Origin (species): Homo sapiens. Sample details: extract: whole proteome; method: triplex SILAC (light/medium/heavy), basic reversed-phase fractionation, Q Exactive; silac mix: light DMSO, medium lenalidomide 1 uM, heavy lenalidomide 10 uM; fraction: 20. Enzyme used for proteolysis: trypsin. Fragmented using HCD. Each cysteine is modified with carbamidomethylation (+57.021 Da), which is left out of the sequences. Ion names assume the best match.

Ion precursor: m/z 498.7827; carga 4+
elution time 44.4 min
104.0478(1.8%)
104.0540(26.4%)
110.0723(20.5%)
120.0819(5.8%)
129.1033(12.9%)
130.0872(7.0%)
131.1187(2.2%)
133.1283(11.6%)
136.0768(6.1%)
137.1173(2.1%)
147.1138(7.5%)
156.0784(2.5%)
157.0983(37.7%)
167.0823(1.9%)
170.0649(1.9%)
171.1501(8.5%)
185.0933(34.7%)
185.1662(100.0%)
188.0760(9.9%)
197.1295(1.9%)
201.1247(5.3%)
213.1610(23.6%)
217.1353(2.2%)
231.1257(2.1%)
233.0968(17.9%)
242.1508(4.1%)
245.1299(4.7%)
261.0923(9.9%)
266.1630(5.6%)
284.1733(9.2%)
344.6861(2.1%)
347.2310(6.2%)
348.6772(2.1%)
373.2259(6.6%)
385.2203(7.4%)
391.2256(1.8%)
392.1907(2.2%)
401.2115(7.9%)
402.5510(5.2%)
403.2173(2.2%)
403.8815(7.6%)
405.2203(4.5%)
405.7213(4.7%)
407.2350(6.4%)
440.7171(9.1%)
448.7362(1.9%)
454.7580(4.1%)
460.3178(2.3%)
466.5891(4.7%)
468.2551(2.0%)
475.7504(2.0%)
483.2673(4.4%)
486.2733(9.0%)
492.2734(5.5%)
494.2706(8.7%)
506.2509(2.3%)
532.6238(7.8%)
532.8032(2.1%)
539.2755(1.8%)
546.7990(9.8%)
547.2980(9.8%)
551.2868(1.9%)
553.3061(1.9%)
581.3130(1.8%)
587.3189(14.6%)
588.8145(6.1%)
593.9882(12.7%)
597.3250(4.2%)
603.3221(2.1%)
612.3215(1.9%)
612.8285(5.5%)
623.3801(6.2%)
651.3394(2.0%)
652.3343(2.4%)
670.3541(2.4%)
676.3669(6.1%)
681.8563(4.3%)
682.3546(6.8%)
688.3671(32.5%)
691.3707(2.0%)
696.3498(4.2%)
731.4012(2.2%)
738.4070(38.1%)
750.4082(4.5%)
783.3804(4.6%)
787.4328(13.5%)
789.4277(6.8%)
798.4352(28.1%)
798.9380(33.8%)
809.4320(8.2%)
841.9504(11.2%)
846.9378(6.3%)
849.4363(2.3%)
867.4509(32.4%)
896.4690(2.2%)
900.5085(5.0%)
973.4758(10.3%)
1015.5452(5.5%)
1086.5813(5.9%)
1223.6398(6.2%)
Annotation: 110.0723 is H immonium, 120.0819 is F immonium, 129.1033 is y(1)-H2O, 130.0872 is y(1)-NH3, 147.1138 is y(1), 157.0983 is PS-CO internal, 167.0823 is PS-H2O internal, 185.0933 is PS internal, 185.1662 is a(2), 201.1247 is VT internal, 213.1610 is b(2), 217.1353 is PF-CO internal, 245.1299 is PF internal, 266.1630 is y(2)-H2O, 284.1733 is y(2), 344.6861 is y(6)(2+), 373.2259 is PFK internal, 385.2203 is y(3), 403.2173 is VTTT internal, 468.2551 is y(4)-H2O, 486.2733 is y(4), 494.2706 is precursor-H2O(4+), 532.6238 is y(14)(3+), 546.7990 is b(10)(2+), 547.2980 is b(10)(2+)+i, 587.3189 is y(5), 593.9882 is y(16)(3+), 603.3221 is y(11)-H2O(2+), 612.3215 is y(11)(2+), 670.3541 is y(6)-H2O, 676.3669 is y(12)(2+), 688.3671 is y(6), 696.3498 is PFKHAD internal, 787.4328 is y(7), 789.4277 is y(14)-H2O(2+), 798.4352 is y(14)(2+), 798.9380 is y(14)(2+)+i, 841.9504 is y(15)(2+), 900.5085 is y(8), 1015.5452 is y(9), 1086.5813 is y(10), 1223.6398 is y(11)
Call: VIPSPFKHADIVTTTTHK
ID confidence: 99%
Error: +8.9 ppm | Explained intensity: 60%